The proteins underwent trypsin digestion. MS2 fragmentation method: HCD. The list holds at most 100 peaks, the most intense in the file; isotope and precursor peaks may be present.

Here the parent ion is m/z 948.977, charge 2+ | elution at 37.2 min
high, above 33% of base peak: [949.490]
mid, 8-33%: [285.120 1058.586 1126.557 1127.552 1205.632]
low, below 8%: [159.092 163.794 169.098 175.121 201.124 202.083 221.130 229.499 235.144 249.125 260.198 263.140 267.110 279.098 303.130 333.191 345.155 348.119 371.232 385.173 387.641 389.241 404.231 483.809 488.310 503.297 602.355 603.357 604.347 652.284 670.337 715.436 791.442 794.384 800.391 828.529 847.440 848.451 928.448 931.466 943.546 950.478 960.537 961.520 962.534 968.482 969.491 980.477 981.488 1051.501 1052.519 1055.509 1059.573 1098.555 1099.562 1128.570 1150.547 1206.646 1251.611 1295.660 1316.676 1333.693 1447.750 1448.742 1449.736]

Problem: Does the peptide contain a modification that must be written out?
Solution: Yes, record deamidation on N8.

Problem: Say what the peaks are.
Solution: 1205.632 y10, 285.120 b3-18, 1058.586 y9, 602.355 y5, 389.241 y3, 202.083 b2, 1448.742 y12 isotope, 1447.750 y12, 260.198 y2, 1316.676 y11-17, 715.436 y6, 1449.736 y12 2nd isotope, 828.529 y7, 488.310 y4, 1333.693 y11, 371.232 y3-18, 603.357 y5 isotope, 943.546 y8, 303.130 b3

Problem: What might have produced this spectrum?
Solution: NSTFNQFN[Deamidated]DILNVELK (very high)

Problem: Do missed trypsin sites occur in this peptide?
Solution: Missed cleavages: none.

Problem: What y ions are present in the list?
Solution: y2, y3, y4, y5, y6, y7, y8, y9, y10, y11 and y12.

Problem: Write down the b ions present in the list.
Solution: b2 and b3.